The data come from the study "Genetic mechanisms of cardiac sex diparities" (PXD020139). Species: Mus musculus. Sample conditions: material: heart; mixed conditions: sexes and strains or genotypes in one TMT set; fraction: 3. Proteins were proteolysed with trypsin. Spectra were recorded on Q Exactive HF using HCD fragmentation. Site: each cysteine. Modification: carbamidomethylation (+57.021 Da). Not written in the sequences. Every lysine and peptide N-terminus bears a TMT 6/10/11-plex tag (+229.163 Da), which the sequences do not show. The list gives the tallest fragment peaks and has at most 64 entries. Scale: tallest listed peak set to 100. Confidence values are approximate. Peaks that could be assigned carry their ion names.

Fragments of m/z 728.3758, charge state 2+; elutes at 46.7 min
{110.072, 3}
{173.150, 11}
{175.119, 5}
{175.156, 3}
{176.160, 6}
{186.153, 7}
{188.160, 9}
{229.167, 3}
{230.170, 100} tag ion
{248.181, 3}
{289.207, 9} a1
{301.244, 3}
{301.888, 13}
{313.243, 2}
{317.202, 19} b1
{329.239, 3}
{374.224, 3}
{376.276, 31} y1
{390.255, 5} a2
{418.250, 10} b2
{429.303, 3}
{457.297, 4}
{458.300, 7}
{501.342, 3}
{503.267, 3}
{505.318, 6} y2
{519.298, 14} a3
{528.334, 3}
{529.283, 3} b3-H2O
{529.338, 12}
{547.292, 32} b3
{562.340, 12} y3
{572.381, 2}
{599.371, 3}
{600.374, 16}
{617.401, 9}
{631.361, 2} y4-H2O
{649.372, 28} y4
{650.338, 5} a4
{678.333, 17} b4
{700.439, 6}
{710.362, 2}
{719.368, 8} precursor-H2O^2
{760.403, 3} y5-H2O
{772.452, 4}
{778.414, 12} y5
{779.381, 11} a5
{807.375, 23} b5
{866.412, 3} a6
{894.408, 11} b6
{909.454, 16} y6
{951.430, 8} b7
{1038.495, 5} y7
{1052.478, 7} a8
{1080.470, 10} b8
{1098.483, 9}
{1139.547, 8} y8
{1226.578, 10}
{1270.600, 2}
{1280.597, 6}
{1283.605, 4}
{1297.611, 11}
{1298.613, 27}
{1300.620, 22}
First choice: STEMESGEK
Match confidence: 99%
Modifications: only the fixed ones; Calculated mass: 1454.7329 Da; Precursor error: +2.9 ppm; Explained intensity: 63%